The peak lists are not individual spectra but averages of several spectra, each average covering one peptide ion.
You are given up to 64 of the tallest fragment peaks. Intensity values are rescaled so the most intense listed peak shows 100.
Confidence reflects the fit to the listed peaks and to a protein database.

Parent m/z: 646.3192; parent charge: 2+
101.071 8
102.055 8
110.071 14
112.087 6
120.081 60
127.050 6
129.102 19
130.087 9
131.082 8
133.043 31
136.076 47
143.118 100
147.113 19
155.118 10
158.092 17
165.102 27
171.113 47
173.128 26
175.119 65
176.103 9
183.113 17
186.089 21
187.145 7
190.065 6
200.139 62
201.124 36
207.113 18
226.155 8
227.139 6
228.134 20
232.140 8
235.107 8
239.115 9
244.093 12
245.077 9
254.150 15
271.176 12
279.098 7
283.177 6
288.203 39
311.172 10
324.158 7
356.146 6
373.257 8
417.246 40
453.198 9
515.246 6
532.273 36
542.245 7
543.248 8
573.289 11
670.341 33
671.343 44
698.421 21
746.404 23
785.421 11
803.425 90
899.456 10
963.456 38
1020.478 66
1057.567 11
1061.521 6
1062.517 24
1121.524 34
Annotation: imm. E 102.055, imm. R-NH3 112.087, imm. C(cam) 133.043, a2 143.118, y1-NH3 158.092, b2 171.113, y1 175.119, internal-DE 245.077, b3-H2O 254.150, y2-NH3 271.176, y2 288.203, b4-H2O 311.172, y3 417.246, y4-NH3 515.246, y4 532.273, y6 746.404, y7-H2O 785.421, y7 803.425, y8 963.456, y9 1020.478, y10 1121.524
First choice: GLTGC(+57.02)GTIDELR (confidence 0.99)
PTMs: carbamidomethylation on C5
Formula: C52H90N16O20S
Monoisotopic mass: 1290.6238 Da
Cleavages seen: 9 of 11
Taxon: Escherichia coli
Order not shown by the fragments: G1-L2, T7-I8

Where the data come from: The biological material was derived from Escherichia coli. The fragmentation method was HCD.